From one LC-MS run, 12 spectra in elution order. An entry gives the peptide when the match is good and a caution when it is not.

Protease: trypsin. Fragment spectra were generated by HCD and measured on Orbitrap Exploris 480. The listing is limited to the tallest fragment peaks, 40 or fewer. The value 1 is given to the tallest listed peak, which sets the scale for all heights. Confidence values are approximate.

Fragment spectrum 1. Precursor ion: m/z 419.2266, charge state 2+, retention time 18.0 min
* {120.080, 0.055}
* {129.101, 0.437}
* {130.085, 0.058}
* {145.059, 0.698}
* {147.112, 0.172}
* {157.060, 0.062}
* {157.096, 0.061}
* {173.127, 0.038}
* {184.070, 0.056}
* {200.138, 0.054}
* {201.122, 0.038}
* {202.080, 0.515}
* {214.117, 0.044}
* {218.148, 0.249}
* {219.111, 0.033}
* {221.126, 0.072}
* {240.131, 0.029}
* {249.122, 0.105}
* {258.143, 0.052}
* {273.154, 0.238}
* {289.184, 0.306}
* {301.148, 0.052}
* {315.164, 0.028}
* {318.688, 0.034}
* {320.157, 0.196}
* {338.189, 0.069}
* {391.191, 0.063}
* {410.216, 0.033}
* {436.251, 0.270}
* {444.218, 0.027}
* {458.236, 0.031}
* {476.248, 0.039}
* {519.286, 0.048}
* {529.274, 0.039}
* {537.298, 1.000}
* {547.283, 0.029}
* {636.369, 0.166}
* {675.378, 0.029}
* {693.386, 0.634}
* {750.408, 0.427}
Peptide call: SGGVTFAAK
Probability correct: 0.99
Annotated peaks: 537.298 = y5+ | 145.059 = b2+ | 693.386 = y7+ | 202.080 = b3+ | 129.101 = y1-H2O+ | 750.408 = y8+ | 289.184 = y3+ | 436.251 = y4+ | 218.148 = y2+ | 273.154 = a4+ | 320.157 = internal-TFA | 147.112 = y1+ | 636.369 = y6+ | 249.122 = internal-TF | 221.126 = internal-TF-CO | 338.189 = y7-H2O++ | 391.191 = internal-TFAA | 157.096 = internal-GV | 130.085 = y1-NH3+ | 184.070 = b3-H2O+ | 120.080 = immonium F | 200.138 = y2-H2O+ | 258.143 = internal-GVT | 301.148 = b4+ | 519.286 = y5-H2O+ | 214.117 = internal-GGV | 201.122 = y2-NH3+ | 318.688 = y6++ | 410.216 = precursor-H2O++ | 219.111 = internal-FA | 240.131 = internal-GVT-H2O | 675.378 = y7-H2O+ | 315.164 = internal-GGVT

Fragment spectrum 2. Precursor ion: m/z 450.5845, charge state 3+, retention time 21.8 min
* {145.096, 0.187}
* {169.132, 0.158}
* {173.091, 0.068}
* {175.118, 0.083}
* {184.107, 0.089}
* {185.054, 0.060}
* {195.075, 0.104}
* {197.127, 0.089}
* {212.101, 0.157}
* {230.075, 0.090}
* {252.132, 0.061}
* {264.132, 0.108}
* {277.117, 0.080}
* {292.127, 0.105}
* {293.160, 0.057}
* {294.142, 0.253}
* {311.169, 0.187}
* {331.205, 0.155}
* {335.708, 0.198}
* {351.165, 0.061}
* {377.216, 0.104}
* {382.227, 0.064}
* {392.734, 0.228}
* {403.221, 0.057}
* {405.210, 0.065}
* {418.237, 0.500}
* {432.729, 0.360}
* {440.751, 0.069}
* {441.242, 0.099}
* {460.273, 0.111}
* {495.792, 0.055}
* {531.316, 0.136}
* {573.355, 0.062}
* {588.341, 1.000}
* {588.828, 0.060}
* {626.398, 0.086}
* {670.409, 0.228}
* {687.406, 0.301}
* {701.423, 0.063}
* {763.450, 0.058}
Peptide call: TADAAGVHAVIAPR with an M+1 precursor
Probability correct: 0.90
Annotated peaks: 145.096 = a2+ | 531.316 = y11++ | 460.273 = y9++ | 626.398 = y6+ | 175.118 = y1+ | 173.091 = b2+ | 382.227 = y7++ | 588.828 = y12++ | 763.450 = y7+ | 495.792 = y10++

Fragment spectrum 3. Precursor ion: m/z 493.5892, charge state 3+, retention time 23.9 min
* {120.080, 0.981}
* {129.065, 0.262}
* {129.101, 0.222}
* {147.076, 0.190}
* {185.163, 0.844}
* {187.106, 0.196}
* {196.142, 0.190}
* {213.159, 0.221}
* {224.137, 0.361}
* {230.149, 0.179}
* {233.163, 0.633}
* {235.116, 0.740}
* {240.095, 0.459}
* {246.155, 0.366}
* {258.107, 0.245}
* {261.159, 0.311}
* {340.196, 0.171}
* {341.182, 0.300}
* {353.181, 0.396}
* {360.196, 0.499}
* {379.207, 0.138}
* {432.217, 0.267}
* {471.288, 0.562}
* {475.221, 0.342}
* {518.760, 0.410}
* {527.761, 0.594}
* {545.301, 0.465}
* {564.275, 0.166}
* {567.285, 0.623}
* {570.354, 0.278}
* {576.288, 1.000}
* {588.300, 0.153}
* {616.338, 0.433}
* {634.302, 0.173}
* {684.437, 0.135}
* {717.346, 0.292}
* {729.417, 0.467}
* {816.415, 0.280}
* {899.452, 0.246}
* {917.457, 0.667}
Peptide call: IVDPHTVEIN[Deamidated]GQR
Probability correct: 0.99
Annotated peaks: 576.288 = y10++ | 185.163 = a2+ | 917.457 = y8+ | 567.285 = y10-H2O++ | 527.761 = y9++ | 360.196 = y3+ | 518.760 = y9-H2O++ | 475.221 = y4+ | 717.346 = y6+ | 816.415 = y7+ | 899.452 = y8-H2O+ | 213.159 = b2+ | 564.275 = internal-PHTVE | 588.300 = y5+

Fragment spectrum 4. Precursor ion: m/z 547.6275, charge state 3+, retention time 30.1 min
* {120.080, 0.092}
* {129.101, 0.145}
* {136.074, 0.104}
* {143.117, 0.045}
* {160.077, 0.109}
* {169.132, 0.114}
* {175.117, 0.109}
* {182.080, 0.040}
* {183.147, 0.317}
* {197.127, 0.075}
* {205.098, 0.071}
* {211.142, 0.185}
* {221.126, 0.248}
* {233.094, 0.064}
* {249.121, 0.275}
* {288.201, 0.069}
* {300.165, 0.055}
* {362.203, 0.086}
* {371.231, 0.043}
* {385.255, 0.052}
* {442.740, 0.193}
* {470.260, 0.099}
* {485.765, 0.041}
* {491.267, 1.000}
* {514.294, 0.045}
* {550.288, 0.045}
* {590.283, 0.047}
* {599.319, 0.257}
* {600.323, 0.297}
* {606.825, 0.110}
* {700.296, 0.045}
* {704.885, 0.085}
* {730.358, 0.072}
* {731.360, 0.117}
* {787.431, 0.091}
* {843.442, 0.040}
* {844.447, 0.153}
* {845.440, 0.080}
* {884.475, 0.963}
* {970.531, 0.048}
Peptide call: MTPVIEGGDVKEPLR
Probability correct: 0.90
Annotated peaks: 606.825 = y11++ | 175.117 = y1+ | 470.260 = y13+++ | 704.885 = y13++ | 205.098 = a2+ | 288.201 = y2+ | 233.094 = b2+ | 385.255 = y3+ | 970.531 = y9+ | 514.294 = y4+ | 550.288 = y10++ | 371.231 = y6++ | 485.765 = y9++

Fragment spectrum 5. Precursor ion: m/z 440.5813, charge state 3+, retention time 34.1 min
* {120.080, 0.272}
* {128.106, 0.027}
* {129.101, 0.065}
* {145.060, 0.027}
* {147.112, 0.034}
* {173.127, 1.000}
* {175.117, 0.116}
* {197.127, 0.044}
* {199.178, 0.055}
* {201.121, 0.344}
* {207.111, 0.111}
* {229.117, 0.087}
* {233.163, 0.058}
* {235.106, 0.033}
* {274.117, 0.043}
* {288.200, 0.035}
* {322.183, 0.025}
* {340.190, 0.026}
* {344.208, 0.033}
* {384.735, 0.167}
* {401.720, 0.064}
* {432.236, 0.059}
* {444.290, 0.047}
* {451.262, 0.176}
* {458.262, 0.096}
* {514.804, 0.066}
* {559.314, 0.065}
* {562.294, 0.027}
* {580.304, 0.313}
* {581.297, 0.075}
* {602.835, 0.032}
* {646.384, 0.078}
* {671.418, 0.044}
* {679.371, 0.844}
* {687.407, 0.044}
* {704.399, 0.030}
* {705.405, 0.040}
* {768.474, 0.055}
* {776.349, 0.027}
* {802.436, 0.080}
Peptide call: GSFLIDKDGVVR[Methyl]
Probability correct: 0.45
Not ruled out: GSFLIDKD[Methyl]GVVR, 0.30
The peaks do not settle the modification site.
Annotated peaks, assuming the first: 120.080 = immonium F | 458.262 = y8++ | 802.436 = y7+ | 514.804 = y9++ | 559.314 = y5+ | 401.720 = y7++ | 444.290 = y4+ | 687.407 = y6+ | 274.117 = b3-H2O+ | 288.200 = y2+ | 344.208 = y6++ | 145.060 = b2+

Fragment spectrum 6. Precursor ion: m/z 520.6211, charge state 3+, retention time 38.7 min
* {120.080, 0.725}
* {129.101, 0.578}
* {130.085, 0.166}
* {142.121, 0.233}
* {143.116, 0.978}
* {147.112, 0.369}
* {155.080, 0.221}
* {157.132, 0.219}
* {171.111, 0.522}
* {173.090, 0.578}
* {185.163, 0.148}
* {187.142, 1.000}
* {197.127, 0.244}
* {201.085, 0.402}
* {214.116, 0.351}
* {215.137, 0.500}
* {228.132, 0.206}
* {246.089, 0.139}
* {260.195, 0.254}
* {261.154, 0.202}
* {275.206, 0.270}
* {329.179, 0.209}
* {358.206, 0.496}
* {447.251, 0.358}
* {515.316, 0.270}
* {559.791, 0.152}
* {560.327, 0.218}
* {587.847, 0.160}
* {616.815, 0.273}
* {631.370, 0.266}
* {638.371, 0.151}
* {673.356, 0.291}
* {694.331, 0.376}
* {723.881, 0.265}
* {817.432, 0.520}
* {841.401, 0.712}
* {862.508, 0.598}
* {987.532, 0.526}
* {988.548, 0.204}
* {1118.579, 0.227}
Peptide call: ITLNMGLGEAIGDKK
Probability correct: 0.90
Annotated peaks: 187.142 = a2+ | 129.101 = y1-H2O+ | 987.532 = y10+ | 817.432 = y8+ | 215.137 = b2+ | 147.112 = y1+ | 447.251 = y4+ | 673.356 = y13++ | 616.815 = y12++ | 275.206 = y2+ | 631.370 = y6+ | 723.881 = y14++ | 197.127 = b2-H2O+ | 1118.579 = y11+ | 560.327 = y5+ | 329.179 = internal-TLN | 228.132 = internal-GLG | 130.085 = y1-NH3+ | 559.791 = y11++

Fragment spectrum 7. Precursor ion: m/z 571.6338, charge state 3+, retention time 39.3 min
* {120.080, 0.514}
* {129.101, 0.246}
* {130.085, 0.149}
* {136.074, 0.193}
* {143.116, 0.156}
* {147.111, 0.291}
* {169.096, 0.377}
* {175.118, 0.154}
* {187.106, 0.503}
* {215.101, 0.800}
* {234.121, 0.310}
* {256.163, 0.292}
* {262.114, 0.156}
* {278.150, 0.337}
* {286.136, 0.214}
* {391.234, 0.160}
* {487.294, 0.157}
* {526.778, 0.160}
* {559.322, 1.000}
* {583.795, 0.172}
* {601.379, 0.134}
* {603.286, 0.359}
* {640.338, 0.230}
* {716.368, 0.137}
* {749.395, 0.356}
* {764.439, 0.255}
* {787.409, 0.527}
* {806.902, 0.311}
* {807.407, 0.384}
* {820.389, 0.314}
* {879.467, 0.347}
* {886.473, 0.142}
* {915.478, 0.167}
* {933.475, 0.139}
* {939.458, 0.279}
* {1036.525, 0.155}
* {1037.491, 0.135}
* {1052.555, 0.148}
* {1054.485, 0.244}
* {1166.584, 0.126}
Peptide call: VDAFLNHQIDPALMK with an M+1 precursor
Probability correct: 0.99
Annotated peaks: 559.322 = y5+ | 215.101 = b2+ | 120.080 = immonium F | 187.106 = a2+ | 807.407 = y14++ isotope | 169.096 = internal-PA | 749.395 = y13++ | 278.150 = y2+ | 806.902 = y14++ | 147.111 = y1+ | 129.101 = y1-H2O+ | 640.338 = y11++ | 286.136 = b3+ | 583.795 = y10++ | 915.478 = y8+ | 391.234 = y3+ | 526.778 = y9++ | 130.085 = y1-NH3+ | 1052.555 = y9+ | 1166.584 = y10+

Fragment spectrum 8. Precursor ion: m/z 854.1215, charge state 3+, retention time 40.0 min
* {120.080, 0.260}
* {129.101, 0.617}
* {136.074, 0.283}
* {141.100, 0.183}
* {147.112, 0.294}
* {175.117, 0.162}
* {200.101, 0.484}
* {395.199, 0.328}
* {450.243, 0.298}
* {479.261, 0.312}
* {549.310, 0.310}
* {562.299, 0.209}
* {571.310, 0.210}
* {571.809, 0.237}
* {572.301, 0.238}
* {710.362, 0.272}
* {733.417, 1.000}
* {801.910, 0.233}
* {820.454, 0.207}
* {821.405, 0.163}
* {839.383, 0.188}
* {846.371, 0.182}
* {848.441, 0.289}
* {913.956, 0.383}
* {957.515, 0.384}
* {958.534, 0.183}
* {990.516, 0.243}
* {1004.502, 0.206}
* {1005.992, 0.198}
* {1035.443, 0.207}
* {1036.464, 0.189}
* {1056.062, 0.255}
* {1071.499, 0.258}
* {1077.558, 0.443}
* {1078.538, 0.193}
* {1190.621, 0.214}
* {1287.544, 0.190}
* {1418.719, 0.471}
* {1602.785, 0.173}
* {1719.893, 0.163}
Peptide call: AQLHVISAHPSPMLSAADPTFQLK with an M+1 precursor
Probability correct: 0.99
Annotated peaks: 733.417 = y6+ | 129.101 = y1-H2O+ | 200.101 = b2+ | 1418.719 = y13+ | 1077.558 = y10+ | 957.515 = b9+ | 913.956 = b18++ | 479.261 = b9++ | 549.310 = b5+ | 450.243 = b4+ | 147.112 = y1+ | 848.441 = y7+ | 120.080 = immonium F | 990.516 = y9+ | 571.809 = b11++ isotope | 801.910 = y15++ | 1190.621 = y11+ | 571.310 = b11++ | 562.299 = b11-H2O++ | 820.454 = b8+ | 1004.502 = b20-NH3++ | 1602.785 = y15+

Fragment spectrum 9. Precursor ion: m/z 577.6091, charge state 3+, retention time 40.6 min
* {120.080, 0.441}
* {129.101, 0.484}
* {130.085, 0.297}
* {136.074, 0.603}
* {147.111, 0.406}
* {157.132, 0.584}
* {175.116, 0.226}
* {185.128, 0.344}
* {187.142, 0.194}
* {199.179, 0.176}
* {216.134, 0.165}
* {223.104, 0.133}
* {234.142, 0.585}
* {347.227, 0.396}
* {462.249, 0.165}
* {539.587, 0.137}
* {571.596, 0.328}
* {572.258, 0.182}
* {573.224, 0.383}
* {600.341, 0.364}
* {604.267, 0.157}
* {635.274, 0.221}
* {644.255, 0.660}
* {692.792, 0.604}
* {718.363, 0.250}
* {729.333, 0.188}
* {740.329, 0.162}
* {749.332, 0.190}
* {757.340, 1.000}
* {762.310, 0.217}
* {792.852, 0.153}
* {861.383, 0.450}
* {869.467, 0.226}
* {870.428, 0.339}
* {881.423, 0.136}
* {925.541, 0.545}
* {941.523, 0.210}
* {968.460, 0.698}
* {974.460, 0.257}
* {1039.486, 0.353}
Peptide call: DRGEDALIVYDDLSK with a sodium ion in place of a proton (+21.982 Da); the site is not settled
Probability correct: 0.90
Annotated peaks: 757.340 = b7+ | 644.255 = b6+ | 692.792 = b12++ | 136.074 = immonium Y | 234.142 = y2+ | 157.132 = internal-AL-CO | 129.101 = y1-H2O+ | 861.383 = y7+ | 147.111 = y1+ | 347.227 = y3+ | 573.224 = b5+ | 185.128 = internal-AL | 870.428 = b8+ | 571.596 = precursor-H2O+++ | 130.085 = y1-NH3+ | 974.460 = y8+ | 635.274 = b11++ | 762.310 = y6+ | 749.332 = b13++ | 216.134 = y2-H2O+ | 462.249 = y4+ | 740.329 = b7-NH3+ | 792.852 = b14++

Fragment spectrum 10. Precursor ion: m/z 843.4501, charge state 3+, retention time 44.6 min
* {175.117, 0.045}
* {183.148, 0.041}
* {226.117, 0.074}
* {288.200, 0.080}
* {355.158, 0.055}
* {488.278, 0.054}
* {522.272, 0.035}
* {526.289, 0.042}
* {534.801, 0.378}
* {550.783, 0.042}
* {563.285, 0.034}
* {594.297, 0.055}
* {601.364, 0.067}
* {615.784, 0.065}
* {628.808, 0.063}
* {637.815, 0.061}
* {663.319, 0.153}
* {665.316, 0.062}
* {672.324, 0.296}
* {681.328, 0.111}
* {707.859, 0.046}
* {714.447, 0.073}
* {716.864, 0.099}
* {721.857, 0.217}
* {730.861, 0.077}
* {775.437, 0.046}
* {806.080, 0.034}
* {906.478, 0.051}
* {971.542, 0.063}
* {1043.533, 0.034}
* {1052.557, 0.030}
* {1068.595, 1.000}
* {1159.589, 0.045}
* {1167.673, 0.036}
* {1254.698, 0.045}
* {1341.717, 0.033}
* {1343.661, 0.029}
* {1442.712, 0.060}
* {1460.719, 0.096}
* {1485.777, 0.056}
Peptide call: no reliable match

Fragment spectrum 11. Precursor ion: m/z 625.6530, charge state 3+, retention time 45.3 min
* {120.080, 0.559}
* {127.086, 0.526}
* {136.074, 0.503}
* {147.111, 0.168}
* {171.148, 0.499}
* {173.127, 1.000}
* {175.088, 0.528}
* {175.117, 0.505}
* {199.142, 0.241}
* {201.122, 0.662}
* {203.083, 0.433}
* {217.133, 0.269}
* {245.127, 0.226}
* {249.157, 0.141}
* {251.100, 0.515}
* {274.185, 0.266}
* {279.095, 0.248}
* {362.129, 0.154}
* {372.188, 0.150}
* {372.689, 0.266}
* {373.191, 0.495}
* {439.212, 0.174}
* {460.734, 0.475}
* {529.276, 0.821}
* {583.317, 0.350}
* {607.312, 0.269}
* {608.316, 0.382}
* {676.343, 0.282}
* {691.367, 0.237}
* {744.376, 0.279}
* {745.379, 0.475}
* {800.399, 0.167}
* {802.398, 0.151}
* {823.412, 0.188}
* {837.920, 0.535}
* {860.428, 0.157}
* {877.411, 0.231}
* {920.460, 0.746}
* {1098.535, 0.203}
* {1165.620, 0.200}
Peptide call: AMLYDNPQAMHLLLDK with an M+2 precursor
Probability correct: 0.15
Not ruled out: DYTIALVTHNMQQAIR with an M+1 precursor, 0.10
More than one peptide fits the precursor and some of the fragments.
Annotated peaks, assuming the first: 175.088 = a2+ | 136.074 = immonium Y | 203.083 = b2+ | 583.317 = y10++ | 1165.620 = y10+ | 147.111 = y1+

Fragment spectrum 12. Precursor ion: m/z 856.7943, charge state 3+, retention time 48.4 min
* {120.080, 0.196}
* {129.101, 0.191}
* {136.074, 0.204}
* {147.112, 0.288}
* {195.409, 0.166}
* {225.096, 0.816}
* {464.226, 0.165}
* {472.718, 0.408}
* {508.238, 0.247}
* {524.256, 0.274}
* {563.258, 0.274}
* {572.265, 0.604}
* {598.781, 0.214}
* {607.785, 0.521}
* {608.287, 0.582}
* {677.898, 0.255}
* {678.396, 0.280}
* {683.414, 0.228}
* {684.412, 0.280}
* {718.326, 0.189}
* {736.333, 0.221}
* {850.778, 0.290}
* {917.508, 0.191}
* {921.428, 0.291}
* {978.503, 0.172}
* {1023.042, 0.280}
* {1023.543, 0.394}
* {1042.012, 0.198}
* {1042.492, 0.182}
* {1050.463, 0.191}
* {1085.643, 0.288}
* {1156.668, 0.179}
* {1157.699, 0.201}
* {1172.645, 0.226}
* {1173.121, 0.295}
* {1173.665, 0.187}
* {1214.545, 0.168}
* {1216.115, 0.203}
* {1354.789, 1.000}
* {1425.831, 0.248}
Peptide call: HSWLPDAHAQAPTAGSVDLAGILLK
Probability correct: 0.90
Annotated peaks: 1354.789 = y14+ | 225.096 = b2+ | 572.265 = b10++ | 608.287 = b11++ isotope | 607.785 = b11++ | 472.718 = b8++ | 1023.543 = y21++ isotope | 921.428 = b18++ | 850.778 = precursor-H2O+++ | 147.112 = y1+ | 1085.643 = y11+ | 1023.042 = y21++ | 678.396 = y14++ isotope | 563.258 = b10-H2O++ | 524.256 = b4+ | 677.898 = y14++ | 1425.831 = y15+ | 508.238 = b9++ | 1172.645 = y23++ | 736.333 = b6+ | 598.781 = b11-H2O++ | 1042.012 = b21++ | 129.101 = y1-H2O+ | 718.326 = b6-H2O+ | 1156.668 = y12+ | 1214.545 = b11+